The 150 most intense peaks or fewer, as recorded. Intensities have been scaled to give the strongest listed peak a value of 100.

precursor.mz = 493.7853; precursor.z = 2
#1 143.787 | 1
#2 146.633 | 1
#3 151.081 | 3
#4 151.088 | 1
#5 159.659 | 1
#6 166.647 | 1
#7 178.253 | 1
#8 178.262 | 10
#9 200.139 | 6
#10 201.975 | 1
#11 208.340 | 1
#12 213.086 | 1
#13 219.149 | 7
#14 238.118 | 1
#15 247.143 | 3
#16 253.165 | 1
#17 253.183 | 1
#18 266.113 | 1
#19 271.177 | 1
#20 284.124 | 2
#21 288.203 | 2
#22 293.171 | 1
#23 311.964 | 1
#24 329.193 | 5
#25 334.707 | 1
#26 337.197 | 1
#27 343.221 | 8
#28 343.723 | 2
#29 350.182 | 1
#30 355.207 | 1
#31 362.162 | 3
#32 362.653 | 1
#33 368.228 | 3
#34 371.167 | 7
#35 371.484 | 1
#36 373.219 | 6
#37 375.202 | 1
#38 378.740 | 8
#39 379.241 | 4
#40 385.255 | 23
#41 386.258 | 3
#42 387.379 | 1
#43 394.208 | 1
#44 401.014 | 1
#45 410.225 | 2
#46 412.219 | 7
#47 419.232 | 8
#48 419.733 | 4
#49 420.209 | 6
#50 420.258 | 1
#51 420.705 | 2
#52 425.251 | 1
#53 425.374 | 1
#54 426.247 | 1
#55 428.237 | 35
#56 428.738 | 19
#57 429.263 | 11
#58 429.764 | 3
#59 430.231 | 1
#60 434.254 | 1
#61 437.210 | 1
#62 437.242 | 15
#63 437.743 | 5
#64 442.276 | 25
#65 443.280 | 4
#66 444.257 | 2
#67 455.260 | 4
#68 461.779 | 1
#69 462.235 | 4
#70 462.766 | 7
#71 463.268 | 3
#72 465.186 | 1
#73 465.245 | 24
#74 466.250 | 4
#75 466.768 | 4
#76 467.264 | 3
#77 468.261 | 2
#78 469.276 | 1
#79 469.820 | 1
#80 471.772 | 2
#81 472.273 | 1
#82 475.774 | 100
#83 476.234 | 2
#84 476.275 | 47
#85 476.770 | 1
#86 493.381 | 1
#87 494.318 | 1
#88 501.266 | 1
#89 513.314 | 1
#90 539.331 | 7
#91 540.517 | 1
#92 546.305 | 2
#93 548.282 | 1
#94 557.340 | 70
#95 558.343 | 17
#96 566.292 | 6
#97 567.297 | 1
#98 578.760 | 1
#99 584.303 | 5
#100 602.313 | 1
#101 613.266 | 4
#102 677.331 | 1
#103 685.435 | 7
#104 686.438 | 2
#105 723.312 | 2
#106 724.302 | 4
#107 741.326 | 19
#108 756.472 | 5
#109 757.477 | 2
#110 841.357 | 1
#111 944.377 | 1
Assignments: y2 at 288.20; y3 at 385.26; y5 at 557.34; y6 at 685.44; y6++ at 343.22; y7 at 756.47; y7++ at 378.74; y8++ at 429.26; b4 at 430.23; b5 at 501.27; b6 at 602.31; b8++ at 428.24; y2-NH3 at 271.18; y3-NH3 at 368.23; y4-NH3 at 469.28; y5-H2O at 539.33; y6-NH3++ at 334.71; y8-H2O++ at 420.26; b2-H2O at 213.09; b3-H2O at 284.12; b4-H2O at 412.22; b6-H2O at 584.30; b8-H2O++ at 419.23; int. AK at 200.14; int. TPR-H2O at 337.20; int. TPR at 355.21; int. ATPR at 426.25; y6++ isotope at 343.72; y7++ isotope at 379.24; y3 isotope at 386.26; b8-H2O++ isotope at 419.73; b8++ isotope at 428.74; y8++ isotope at 429.76; y5 isotope at 558.34; y6 isotope at 686.44; y7 isotope at 757.48
Peptide: ETAKATPRL (prob. 0.99)
Precursor mass error: +0.4 ppm | Backbone bonds with an ion: 8 of 8 | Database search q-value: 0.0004 | From protein: Treacle protein (TCOF1, Q13428) | Taxon: Homo sapiens | Measured neutral mass: 985.556 Da | Order taken from the database: none

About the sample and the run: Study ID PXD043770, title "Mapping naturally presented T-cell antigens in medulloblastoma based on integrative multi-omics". The biological source of the sample is Homo sapiens. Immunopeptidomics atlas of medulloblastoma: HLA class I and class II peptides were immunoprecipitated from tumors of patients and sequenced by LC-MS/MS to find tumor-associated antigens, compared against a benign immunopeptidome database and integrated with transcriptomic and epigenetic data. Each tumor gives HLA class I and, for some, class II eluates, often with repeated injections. Recorded for this sample: material: brain tumor tissue; clinical group: medulloblastoma; extract: HLA class I immunoprecipitation (W6/32). Measurement was carried out with no protease digestion. Precursors were fragmented using CID; instrument: Orbitrap Fusion Lumos.